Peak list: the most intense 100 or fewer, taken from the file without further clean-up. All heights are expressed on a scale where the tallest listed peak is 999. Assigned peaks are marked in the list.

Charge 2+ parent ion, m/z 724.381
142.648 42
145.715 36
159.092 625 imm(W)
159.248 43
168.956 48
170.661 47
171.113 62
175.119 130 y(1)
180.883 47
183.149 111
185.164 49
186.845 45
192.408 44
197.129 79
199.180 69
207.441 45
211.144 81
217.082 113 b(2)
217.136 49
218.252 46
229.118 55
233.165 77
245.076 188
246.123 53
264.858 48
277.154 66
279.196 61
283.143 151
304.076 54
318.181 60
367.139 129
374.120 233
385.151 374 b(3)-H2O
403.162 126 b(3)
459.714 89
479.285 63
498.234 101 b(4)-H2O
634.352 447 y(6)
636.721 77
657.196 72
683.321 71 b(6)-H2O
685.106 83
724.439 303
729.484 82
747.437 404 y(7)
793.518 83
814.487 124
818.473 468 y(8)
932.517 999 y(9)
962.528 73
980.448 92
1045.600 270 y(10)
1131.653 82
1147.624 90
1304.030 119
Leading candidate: ESWINALSSAITR [secure, 99%]
Modifications: none
Molecular formula: C63H102N18O21
Theoretical neutral mass: 1446.7467 Da
Matched intensity: 54%
Cleavages seen: 7 of 12
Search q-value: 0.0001
Organism: Mus musculus
Observed mass: 1446.747 Da

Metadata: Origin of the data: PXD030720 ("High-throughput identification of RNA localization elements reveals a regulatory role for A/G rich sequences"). Sample origin: Mus musculus. Experimental condition: material: RNA pull-down eluate from differentiated neuronal cell lysate; extract: desthiobiotinylated RNA affinity purification. Peptides were generated by digestion with trypsin. Spectra from Q Exactive HF. Note that fragments of known charge are reported as if singly charged.